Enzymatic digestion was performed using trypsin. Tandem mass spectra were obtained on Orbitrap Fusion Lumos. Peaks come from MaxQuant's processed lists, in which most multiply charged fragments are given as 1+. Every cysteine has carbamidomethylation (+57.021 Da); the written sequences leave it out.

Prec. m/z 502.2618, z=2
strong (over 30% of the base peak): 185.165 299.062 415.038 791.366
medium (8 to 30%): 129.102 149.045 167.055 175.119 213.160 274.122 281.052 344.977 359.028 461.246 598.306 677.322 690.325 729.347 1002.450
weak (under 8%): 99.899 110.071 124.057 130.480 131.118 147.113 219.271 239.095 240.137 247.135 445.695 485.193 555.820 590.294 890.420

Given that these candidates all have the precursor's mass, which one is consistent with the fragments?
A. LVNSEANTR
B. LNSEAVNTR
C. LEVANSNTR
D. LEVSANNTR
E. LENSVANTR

The answer is A. Matches among the b and y ions: 6 for A, 2 for B, 2 for C, 2 for D and 3 for E.

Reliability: 0.99
Marked peaks: y1 +R = 175.119, y4 +ANT = 461.246, y5 +E = 590.294, y6 +S = 677.322, y7 +N = 791.366, b2 +LV = 213.160, a2 = 185.165